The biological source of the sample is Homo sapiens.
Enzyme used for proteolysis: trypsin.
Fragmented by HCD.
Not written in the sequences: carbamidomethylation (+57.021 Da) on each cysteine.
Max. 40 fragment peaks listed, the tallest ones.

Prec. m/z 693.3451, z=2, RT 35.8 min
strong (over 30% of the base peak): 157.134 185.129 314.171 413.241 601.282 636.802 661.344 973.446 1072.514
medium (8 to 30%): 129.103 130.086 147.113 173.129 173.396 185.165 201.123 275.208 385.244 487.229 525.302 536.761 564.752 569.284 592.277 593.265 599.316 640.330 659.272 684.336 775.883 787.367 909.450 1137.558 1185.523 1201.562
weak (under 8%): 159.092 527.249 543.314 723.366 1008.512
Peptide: LAEVWM[Oxidation]DSYKK
P(correct): 0.99
Molecular formula: C63H96N14O19S; Backbone bonds with an ion: 9 of 10; Source protein: Polypeptide N-acetylgalactosaminyltransferase 6 (GALNT6, Q8NCL4); Protein positions: 431-441; Organism: Homo sapiens; Observed mass: 1384.676 Da
Peaks accounted for:
b_3	314.17
p-CH4SO++	661.34
y_7	973.45
b_2	185.13
y_9++	601.28
y_10++	636.80
a_2	157.13
b_4	413.24
y_8	1072.51
y_9	1201.56
y_6	787.37
y_1	147.11
y_4	525.30
a_4	385.24
p-H2O++	684.34
y_8++	536.76
y_1-H2O	129.10
y_9-H2O++	592.28
y_7-CH4SO	909.45
y_5	640.33
y_2	275.21
y_9-CH4SO	1137.56
y_1-NH3	130.09
b_5	599.32
y_9-CH4SO++	569.28
y_7++	487.23
y_8-CH4SO	1008.51
y_6-CH4SO	723.37
immonium W	159.09